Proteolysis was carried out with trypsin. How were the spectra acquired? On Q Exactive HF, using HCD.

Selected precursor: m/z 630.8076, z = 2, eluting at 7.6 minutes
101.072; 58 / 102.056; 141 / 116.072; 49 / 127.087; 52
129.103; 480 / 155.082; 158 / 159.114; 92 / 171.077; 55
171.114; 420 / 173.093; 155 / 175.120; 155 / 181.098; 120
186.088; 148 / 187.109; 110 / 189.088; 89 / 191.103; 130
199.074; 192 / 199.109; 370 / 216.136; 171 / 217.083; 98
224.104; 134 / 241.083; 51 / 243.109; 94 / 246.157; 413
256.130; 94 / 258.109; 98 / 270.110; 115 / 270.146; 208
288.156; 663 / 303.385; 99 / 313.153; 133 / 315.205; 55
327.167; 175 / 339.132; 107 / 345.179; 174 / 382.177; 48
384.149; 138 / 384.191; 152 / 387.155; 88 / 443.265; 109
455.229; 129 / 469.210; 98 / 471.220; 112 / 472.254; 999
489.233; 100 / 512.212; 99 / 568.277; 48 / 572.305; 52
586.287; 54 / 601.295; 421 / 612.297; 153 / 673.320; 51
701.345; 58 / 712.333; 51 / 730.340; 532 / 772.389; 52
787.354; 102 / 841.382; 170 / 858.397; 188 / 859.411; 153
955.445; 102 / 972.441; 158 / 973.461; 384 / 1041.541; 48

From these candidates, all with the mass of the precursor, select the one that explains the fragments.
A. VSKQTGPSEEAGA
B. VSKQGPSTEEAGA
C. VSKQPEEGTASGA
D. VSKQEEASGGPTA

D
Compare the matched b and y ions: 4 for A, 4 for B, 4 for C and 13 for D.

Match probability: 99%
Peak labels: 101.072 immonium Q, 102.056 immonium E, 159.114 a2, 173.093 y2-18, 187.109 b2, 191.103 y2, 256.130 internal GPT, 270.146 y3-18, 288.156 y3, 313.153 internal GGPT, 315.205 b3, 327.167 y4-18, 345.179 y4, 384.191 y5-18, 387.155 internal QEE, 443.265 b4, 471.220 y6-18, 489.233 y6, 572.305 b5, 586.287 b12^2+, 701.345 b6, 772.389 b7, 859.411 b8, 955.445 b10-18, 973.461 b10